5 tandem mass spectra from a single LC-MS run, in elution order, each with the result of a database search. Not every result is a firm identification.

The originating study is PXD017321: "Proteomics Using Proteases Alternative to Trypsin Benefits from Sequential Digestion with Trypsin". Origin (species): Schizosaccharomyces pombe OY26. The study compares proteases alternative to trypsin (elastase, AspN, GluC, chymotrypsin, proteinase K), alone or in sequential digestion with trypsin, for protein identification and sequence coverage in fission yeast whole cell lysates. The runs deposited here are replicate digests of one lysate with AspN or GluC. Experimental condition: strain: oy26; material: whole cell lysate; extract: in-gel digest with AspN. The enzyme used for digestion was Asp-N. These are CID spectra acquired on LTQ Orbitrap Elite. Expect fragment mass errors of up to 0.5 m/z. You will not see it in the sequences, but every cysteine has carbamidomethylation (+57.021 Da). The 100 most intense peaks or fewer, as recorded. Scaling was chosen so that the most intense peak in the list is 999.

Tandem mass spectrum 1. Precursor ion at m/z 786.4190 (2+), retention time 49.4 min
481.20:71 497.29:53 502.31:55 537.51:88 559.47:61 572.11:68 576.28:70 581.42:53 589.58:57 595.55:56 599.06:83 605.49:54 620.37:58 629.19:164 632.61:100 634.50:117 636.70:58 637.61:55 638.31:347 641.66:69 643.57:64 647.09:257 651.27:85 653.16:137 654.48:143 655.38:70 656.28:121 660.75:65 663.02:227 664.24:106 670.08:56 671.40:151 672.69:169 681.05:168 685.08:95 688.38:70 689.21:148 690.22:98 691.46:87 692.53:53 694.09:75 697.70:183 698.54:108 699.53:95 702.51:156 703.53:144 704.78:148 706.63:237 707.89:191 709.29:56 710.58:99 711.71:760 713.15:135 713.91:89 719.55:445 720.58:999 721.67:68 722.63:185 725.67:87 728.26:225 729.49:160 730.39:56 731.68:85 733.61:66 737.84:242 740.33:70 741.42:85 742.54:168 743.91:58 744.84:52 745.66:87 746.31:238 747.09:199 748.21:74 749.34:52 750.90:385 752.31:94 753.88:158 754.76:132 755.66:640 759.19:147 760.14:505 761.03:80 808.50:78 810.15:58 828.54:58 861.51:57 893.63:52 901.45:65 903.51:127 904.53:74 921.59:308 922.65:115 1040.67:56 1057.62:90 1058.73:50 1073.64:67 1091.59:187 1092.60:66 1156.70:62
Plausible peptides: unknown

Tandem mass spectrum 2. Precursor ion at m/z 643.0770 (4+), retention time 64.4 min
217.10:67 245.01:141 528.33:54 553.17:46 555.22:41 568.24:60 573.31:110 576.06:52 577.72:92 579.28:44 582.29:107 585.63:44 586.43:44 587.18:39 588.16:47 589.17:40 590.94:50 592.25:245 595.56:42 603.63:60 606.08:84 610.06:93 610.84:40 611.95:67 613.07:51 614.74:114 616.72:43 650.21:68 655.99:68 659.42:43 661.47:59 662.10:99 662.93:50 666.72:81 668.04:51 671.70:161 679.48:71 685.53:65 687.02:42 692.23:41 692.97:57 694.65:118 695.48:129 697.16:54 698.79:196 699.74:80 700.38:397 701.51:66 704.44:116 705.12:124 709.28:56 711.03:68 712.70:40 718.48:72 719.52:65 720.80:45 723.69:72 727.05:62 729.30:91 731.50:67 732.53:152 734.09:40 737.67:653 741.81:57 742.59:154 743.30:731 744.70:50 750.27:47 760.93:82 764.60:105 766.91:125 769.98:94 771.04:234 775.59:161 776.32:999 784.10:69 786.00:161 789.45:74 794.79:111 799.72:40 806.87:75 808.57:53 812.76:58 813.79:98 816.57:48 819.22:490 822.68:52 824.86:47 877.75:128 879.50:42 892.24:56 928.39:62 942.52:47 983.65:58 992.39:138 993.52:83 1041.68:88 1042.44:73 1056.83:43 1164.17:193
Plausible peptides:
#1 DEVQTGVARTGKMLCIEHSNVKP (confidence 75%)
#2 something else (confidence 25%)
Fragment assignments: y18(3+) (666.72); y19(3+) (700.38); b2 (245.01); b5 (573.31); b7 (729.30); b19(3+) (705.12); b21(3+) (776.32); b5-H2O (555.22); a2 (217.10); y22(3+) or b22(3+) (819.22)

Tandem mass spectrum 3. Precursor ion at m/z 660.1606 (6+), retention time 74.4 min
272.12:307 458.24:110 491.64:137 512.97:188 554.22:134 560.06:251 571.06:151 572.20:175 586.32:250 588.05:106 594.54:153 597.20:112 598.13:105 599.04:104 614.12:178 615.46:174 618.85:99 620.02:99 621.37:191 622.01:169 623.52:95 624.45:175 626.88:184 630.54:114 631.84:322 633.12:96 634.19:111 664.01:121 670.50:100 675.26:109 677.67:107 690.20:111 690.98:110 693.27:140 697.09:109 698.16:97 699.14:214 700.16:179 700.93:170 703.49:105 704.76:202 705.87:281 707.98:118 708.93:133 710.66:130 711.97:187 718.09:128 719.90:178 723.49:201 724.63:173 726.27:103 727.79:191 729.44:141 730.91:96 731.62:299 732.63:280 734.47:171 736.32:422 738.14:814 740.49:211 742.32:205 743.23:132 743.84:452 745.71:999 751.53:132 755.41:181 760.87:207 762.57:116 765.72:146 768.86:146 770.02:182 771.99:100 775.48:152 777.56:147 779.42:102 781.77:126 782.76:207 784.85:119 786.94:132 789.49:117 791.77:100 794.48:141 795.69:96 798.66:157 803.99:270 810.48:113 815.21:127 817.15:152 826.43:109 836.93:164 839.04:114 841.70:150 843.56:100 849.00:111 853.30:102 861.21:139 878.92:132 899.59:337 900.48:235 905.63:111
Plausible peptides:
#1 DKVRALEESNYELEGKIKEWYEKHGNSHQGEPR (confidence 95%)
Fragment assignments: y2 (272.12); y4 (458.24); y5 (586.32); y6 (723.49); y7 (810.48)

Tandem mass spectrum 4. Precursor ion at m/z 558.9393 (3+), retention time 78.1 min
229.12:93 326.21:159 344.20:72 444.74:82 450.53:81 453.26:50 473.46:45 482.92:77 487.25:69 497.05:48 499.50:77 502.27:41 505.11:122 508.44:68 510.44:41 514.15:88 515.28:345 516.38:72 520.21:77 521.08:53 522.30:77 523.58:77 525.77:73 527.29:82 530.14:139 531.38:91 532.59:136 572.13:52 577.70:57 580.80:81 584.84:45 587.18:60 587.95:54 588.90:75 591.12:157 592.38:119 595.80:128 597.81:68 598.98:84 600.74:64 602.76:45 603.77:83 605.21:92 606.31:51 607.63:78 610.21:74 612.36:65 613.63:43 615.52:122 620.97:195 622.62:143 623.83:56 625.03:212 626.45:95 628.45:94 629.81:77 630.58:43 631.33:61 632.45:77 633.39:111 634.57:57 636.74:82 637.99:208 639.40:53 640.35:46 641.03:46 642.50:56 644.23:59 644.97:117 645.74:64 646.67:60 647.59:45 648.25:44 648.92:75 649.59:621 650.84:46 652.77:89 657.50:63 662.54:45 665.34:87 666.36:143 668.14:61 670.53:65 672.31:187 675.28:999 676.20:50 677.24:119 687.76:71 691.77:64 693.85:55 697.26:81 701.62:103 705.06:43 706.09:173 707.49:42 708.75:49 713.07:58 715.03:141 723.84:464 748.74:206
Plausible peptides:
#1 DMSHSIHHLSFGPPL (confidence 85%)
#2 something else (confidence 15%)
Fragment assignments: y2 (229.12); y3 (326.21); b12(2+) (675.28); b13(2+) (723.84); b14(3+) (515.28); y13(2+) or b13-H2O(2+) (715.03)

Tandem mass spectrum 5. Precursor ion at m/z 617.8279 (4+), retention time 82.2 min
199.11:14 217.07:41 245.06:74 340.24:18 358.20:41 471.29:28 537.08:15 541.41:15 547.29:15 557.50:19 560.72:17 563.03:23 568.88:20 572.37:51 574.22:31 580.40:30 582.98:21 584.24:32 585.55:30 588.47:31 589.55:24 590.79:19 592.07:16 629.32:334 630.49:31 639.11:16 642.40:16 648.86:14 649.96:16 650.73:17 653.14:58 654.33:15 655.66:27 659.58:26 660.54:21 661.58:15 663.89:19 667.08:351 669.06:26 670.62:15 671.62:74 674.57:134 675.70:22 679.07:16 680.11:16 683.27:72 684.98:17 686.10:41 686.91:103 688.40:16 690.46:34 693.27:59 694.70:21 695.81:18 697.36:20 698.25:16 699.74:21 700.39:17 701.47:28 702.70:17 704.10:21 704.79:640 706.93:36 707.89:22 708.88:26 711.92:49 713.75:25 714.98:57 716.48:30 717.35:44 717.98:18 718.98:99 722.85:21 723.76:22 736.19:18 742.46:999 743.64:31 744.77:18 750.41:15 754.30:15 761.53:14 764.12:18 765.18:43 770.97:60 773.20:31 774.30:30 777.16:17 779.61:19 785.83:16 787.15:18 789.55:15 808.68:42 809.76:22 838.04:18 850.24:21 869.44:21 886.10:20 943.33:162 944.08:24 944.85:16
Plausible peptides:
#1 DEIIIPNKFYACVKFPKEKE (confidence 90%)
Fragment assignments: y15(2+) (943.33); y15(3+) (629.32); y16(3+) (667.08); y17(3+) (704.79); y18(3+) (742.46); b2 (245.06); b3 (358.20); b4 (471.29); b5 (584.24); a2 (217.07)